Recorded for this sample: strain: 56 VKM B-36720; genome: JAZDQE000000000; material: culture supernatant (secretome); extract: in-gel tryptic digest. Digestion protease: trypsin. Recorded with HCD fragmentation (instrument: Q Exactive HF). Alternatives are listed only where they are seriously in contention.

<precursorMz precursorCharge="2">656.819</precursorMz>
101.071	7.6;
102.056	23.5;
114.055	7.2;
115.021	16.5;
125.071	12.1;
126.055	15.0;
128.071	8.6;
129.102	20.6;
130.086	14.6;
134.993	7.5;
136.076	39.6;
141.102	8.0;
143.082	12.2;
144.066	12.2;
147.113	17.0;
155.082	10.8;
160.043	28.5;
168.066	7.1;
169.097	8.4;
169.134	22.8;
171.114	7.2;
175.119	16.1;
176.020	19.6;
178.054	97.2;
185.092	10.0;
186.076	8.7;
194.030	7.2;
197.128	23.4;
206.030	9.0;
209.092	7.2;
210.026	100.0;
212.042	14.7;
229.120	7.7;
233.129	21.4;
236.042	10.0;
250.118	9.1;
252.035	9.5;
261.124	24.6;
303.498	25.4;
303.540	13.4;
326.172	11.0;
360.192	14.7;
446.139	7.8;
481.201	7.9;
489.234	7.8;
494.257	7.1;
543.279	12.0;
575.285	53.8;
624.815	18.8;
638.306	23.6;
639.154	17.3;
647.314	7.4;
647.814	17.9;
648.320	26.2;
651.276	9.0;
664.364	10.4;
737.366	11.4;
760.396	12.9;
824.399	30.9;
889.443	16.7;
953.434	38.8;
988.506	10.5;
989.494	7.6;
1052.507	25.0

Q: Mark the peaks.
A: {"101.071": "immonium Q", "102.056": "immonium E", "136.076": "immonium Y", "175.119": "y1", "233.129": "a2", "261.124": "b2", "326.172": "int PVE", "360.192": "b3", "489.234": "b4", "575.285": "y10++", "624.815": "precursor-CH4SO++", "647.814": "precursor-H2O++", "648.320": "precursor-H2O++ isotope", "737.366": "y6", "760.396": "y7-CH4SO", "824.399": "y7", "889.443": "y8-CH4SO", "953.434": "y8", "988.506": "y9-CH4SO", "1052.507": "y9"}

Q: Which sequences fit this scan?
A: YPVESVQTM[Oxidation]SR [very strong]

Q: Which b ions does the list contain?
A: b2, b3 and b4.